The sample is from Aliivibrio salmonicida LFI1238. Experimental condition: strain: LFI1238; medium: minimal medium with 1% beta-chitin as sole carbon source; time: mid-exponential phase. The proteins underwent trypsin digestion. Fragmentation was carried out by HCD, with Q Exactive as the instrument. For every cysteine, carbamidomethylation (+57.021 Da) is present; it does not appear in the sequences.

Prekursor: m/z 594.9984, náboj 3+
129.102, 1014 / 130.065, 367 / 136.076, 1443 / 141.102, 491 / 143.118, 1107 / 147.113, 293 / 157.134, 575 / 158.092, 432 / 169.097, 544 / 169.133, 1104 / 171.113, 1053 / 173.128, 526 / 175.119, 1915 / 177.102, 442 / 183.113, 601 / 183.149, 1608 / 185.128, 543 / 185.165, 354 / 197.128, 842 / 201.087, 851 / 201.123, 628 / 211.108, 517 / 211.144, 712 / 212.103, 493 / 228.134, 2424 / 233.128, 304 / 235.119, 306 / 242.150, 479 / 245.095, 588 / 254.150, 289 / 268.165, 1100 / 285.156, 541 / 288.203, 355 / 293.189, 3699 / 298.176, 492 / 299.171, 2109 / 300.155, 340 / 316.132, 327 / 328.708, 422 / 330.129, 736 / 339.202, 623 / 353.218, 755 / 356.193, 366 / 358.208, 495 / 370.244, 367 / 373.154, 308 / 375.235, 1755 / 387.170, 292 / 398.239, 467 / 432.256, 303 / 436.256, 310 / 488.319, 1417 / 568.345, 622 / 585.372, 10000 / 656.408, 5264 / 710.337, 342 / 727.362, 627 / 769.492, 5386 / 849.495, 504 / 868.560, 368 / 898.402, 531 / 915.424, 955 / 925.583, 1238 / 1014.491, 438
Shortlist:
1. LNAVAEEMGVIAPISLR (confidence 99%)
PTMs: none | Calculated monoisotopic mass: 1781.9710 Da | Mass error: +1.4 ppm | Backbone bonds with an ion: 13 of 16 | From protein: Diaminopimelate decarboxylase (lysA, B6EP84) | Residues: 134-150 | Organism: Aliivibrio salmonicida
Marked peaks:
129.102, 1014 <unknown> / 130.065, 367 <unknown> / 136.076, 1443 <unknown> / 141.102, 491 <internal AP-28> / 143.118, 1107 <internal AV-28> / 147.113, 293 <unknown> / 157.134, 575 <internal IA-28> / 158.092, 432 <y1-17> / 169.097, 544 <internal AP> / 169.133, 1104 <unknown> / 171.113, 1053 <internal AV> / 173.128, 526 <internal IS-28> / 175.119, 1915 <y1> / 177.102, 442 <unknown> / 183.113, 601 <internal IS-18> / 183.149, 1608 <internal PI-28> / 185.128, 543 <internal IA> / 185.165, 354 <unknown> / 197.128, 842 <unknown> / 201.087, 851 <internal AE> / 201.123, 628 <internal IS> / 211.108, 517 <b2-17> / 211.144, 712 <internal PI> / 212.103, 493 <unknown> / 228.134, 2424 <b2> / 233.128, 304 <unknown> / 235.119, 306 <unknown> / 242.150, 479 <internal AVA> / 245.095, 588 <unknown> / 254.150, 289 <unknown> / 268.165, 1100 <unknown> / 285.156, 541 <internal NAV> / 288.203, 355 <y2> / 293.189, 3699 <y5(2+)> / 298.176, 492 <internal PIS> / 299.171, 2109 <b3> / 300.155, 340 <internal VAE> / 316.132, 327 <unknown> / 328.708, 422 <y6(2+)> / 330.129, 736 <internal AEE> / 339.202, 623 <unknown> / 353.218, 755 <unknown> / 356.193, 366 <internal NAVA> / 358.208, 495 <y3-17> / 370.244, 367 <a4> / 373.154, 308 <unknown> / 375.235, 1755 <y3> / 387.170, 292 <unknown> / 398.239, 467 <b4> / 432.256, 303 <unknown> / 436.256, 310 <unknown> / 488.319, 1417 <y4> / 568.345, 622 <y5-17> / 585.372, 10000 <y5> / 656.408, 5264 <y6> / 710.337, 342 <b7-17> / 727.362, 627 <b7> / 769.492, 5386 <y7> / 849.495, 504 <unknown> / 868.560, 368 <y8> / 898.402, 531 <b9-17> / 915.424, 955 <b9> / 925.583, 1238 <y9> / 1014.491, 438 <b10>